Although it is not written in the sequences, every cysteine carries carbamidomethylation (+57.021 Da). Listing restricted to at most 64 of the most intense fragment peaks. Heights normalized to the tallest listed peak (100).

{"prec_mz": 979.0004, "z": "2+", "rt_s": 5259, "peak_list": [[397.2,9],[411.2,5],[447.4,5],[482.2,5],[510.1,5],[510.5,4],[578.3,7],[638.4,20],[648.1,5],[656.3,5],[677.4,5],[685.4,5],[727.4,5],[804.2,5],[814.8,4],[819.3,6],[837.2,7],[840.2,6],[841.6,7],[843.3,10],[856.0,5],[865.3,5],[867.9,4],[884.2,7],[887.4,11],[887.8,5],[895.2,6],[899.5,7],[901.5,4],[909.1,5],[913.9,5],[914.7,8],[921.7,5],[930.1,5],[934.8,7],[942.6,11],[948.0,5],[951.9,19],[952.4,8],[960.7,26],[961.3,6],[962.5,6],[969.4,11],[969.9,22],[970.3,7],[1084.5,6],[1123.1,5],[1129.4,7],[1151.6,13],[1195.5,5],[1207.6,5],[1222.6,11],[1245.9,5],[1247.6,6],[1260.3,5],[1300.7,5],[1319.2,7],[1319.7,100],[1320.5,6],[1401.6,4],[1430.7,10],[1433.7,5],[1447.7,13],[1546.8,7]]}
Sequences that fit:
1. LPEAVQPAGDSYQALELR: fairly high
Modified residues: none; Share of listed intensity explained: 36%; Backbone bonds with an ion: 5 of 17; Protein: 6-pyruvoyltetrahydropterin synthase (AB1Y20_017659, A0AB34JPK6); Taxon: Prymnesium parvum; Observed mass: 1955.986 Da
Fragment ions: 411.2 b4+, 638.4 b6+, 969.9 precursor-H2O++, 1151.6 y10+, 1222.6 y11+, 1319.7 y12+, 1320.5 y12+ iso1, 1430.7 y13-NH3+, 1447.7 y13+, 1546.8 y14+

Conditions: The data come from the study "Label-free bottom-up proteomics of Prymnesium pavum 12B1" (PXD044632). Sampled organism(s): Prymnesium parvum. Sample conditions: strain: 12B1; material: lyophilized cell pellet; extract: tryptic peptides (urea/SDS lysate). The protease used was trypsin. Acquisition: CID on Orbitrap Fusion. The fragment scans are low resolution (about ±0.5 m/z).